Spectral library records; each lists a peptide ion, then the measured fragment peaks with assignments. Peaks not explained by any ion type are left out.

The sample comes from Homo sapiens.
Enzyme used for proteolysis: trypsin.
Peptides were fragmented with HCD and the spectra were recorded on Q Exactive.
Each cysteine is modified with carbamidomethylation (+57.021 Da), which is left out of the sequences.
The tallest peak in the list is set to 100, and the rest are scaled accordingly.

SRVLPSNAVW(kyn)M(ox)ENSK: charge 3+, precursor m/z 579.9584
102.055 / 22 [E immonium]
129.102 / 55 [y1-H2O]
130.086 / 15 [y1-NH3]
147.113 / 22 [y1]
368.708 / 18 [b7-H2O++]
413.232 / 36 [b8++]
456.292 / 67 [b4]
477.230 / 18 [y4]
560.268 / 21 [y5-CH4SO]
622.366 / 26 [b6-H2O]
624.265 / 42 [y5]
640.381 / 17 [b6]
698.330 / 49 [y12++]
750.340 / 42 [y6-CH4SO]
754.420 / 78 [b7]
797.313 / 31 [y6-NH3]
797.460 / 45 [a8]
814.338 / 77 [y6]
825.457 / 100 [b8]
849.408 / 17 [y7-CH4SO]
913.407 / 24 [y7]
924.528 / 16 [b9]
How sure: 0.90

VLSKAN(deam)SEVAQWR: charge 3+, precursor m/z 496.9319
101.071 / 5 [Q immonium]
102.055 / 7 [E immonium]
143.118 / 7 [internal-VA-CO]
158.092 / 5 [y1-NH3]
159.092 / 4 [W immonium]
171.113 / 7 [internal-VA]
173.128 / 5 [internal-LS-CO]
175.119 / 20 [y1]
183.113 / 4 [internal-LS-H2O]
185.165 / 62 [a2]
198.123 / 7 [internal-SK-H2O]
200.103 / 6 [internal-AQ]
201.123 / 5 [internal-LS]
213.160 / 17 [b2]
216.134 / 32 [internal-SK]
217.082 / 3 [internal-SE]
269.160 / 8 [internal-SKA-H2O]
287.171 / 9 [internal-SKA]
315.166 / 4 [internal-KAN(deam)]
344.171 / 9 [y2-NH3]
361.198 / 23 [y2]
400.255 / 5 [internal-LSKA]
402.198 / 13 [internal-SKAN(deam)]
403.145 / 3 [internal-AN(deam)SE]
472.228 / 7 [y3-NH3]
489.257 / 34 [y3]
543.267 / 5 [y4-NH3]
560.293 / 100 [y4]
595.301 / 9 [y10++]
629.813 / 4 [y11-H2O++]
630.311 / 5 [y11-H2O++ isotope]
638.815 / 14 [y11++]
659.361 / 45 [y5]
695.357 / 6 [y12++]
788.402 / 12 [y6]
812.413 / 10 [b8-H2O]
830.424 / 21 [b8]
857.425 / 4 [y7-H2O]
875.435 / 47 [y7]
972.448 / 4 [y8-H2O]
973.442 / 4 [y8-NH3]
990.461 / 54 [y8]
1043.491 / 7 [y9-H2O]
1061.498 / 63 [y9]
How sure: 0.99

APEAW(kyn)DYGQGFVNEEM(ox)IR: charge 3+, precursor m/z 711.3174
101.071 / 10 [Q immonium]
102.055 / 8 [E immonium]
120.081 / 100 [F immonium]
136.076 / 22 [Y immonium]
141.102 / 8 [a2]
169.097 / 15 [b2]
175.119 / 19 [y1]
177.102 / 16 [internal-GF-CO]
186.087 / 7 [internal-GQ]
205.097 / 6 [internal-GF]
227.102 / 8 [internal-PE]
244.093 / 7 [internal-NE]
288.203 / 8 [y2]
298.140 / 18 [b3]
369.176 / 6 [b4]
371.239 / 7 [y3-CH4SO]
435.237 / 8 [y3]
488.214 / 11 [internal-PEAW(kyn)]
500.281 / 14 [y4-CH4SO]
559.250 / 8 [b5]
564.280 / 27 [y4]
603.239 / 12 [internal-PEAW(kyn)D]
629.326 / 16 [y5-CH4SO]
674.277 / 11 [b6]
693.321 / 24 [y5]
743.367 / 68 [y6-CH4SO]
790.337 / 10 [y6-NH3]
807.364 / 86 [y6]
837.337 / 11 [b7]
842.435 / 32 [y7-CH4SO]
889.407 / 9 [y7-NH3]
906.433 / 46 [y7]
989.505 / 6 [y8-CH4SO]
1022.421 / 8 [b9]
1046.524 / 21 [y9-CH4SO]
1053.500 / 3 [y8]
1061.429 / 9 [b10-H2O]
1062.418 / 7 [b10-NH3]
1079.438 / 25 [b10]
1110.527 / 14 [y9]
1208.498 / 3 [b11-H2O]
1226.505 / 10 [b11]
How sure: 0.90

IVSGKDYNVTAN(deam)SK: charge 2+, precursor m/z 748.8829
129.102 / 80 [y1-H2O]
130.086 / 20 [y1-NH3]
147.113 / 36 [y1]
185.165 / 92 [a2]
186.123 / 13 [internal-GK]
213.160 / 48 [b2]
216.134 / 11 [y2-H2O]
234.145 / 99 [y2]
273.156 / 21 [internal-SGK]
331.161 / 5 [y3-H2O]
349.171 / 27 [y3]
388.182 / 15 [internal-SGKD]
420.208 / 14 [y4]
521.255 / 23 [y5]
570.780 / 13 [y10++]
599.289 / 13 [y11++]
600.334 / 10 [b6]
620.323 / 5 [y6]
633.799 / 11 [y12-H2O++]
642.805 / 81 [y12++]
683.333 / 4 [y13-H2O++]
692.340 / 29 [y13++]
734.367 / 20 [y7]
739.876 / 17 [prec-H2O++]
763.396 / 4 [b7]
897.429 / 28 [y8]
976.505 / 9 [b9]
1012.454 / 58 [y9]
1140.552 / 9 [y10]
1197.571 / 20 [y11]
1263.618 / 21 [b12]
1266.597 / 5 [y12-H2O]
1267.578 / 10 [y12-NH3]
1284.604 / 100 [y12]
1383.680 / 5 [y13]
How sure: 0.99